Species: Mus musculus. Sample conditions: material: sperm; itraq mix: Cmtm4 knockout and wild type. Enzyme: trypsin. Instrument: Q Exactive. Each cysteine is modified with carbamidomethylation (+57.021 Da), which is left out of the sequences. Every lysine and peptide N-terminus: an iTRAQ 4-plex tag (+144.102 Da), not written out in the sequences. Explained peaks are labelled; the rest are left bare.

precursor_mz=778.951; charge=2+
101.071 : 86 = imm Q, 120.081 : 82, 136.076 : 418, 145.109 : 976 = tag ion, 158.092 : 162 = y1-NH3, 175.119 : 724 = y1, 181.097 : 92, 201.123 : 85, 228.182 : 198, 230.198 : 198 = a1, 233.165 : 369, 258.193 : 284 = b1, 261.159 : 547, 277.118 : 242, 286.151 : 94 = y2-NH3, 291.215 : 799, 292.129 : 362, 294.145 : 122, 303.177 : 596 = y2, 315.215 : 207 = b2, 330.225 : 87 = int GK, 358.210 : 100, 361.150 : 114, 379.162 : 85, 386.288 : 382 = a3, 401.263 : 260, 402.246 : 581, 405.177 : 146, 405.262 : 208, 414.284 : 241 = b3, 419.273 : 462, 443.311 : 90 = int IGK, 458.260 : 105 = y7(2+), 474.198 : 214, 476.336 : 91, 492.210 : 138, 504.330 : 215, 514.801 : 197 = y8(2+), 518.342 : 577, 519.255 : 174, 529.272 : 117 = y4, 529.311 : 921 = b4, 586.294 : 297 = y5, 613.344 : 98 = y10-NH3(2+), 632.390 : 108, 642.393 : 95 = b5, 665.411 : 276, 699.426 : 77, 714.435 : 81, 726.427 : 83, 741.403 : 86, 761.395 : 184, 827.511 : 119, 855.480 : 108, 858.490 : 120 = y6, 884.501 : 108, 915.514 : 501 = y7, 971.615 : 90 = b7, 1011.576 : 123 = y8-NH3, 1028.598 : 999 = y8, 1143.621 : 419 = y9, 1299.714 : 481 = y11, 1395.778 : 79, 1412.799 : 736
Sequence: LGVDIGKGPEQR
Conf.: high, 99%
Backbone bonds with an ion: 10 of 11
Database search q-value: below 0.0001
Protein: ADP/ATP translocase 4 (Slc25a31, Q3V132)
Precursor neutral mass: 1555.887 Da
Residues the ladder does not order: P9-E10